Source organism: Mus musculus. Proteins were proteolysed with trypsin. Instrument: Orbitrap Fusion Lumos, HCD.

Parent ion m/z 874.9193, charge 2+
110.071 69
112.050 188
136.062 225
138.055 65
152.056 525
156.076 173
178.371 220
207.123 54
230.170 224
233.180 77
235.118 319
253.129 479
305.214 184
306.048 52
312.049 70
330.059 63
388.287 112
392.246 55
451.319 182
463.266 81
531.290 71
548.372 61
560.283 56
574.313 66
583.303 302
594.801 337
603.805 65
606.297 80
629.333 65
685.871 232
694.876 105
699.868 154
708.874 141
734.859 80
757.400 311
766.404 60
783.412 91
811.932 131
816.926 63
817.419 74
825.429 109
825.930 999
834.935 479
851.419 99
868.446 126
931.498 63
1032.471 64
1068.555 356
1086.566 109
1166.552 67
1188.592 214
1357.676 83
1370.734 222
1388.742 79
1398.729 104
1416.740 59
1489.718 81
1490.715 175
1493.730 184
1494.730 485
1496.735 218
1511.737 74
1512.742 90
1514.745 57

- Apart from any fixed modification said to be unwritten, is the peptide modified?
  Yes. The peptide carries the following: a TMTpro tag on the N-terminus and phosphorylation on S8.

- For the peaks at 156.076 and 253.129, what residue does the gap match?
  That is a gap of 97.053, so it matches proline (P) (residue mass 97.053).

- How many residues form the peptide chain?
  Its length is 12 residues.

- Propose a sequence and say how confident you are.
  [TMTpro]-YDERPGPS[Phospho]PLPH (99%)

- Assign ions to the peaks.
  110.071 is imm(H); 156.076 is y1; 235.118 is y2-H2O; 253.129 is y2; 305.214 is tag ion; 463.266 is y4; 583.303 is b2; 594.801 is b8-H3PO4++; 699.868 is b10-H3PO4++; 783.412 is y8-H3PO4; 825.930 is parent-H3PO4++; 851.419 is b4-NH3; 868.446 is b4; 1068.555 is y10-H3PO4; 1188.592 is b8-H3PO4; 1398.729 is b10-H3PO4

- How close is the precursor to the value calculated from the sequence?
  Using the theoretical m/z of 874.9200, one obtains an error of -0.9 ppm.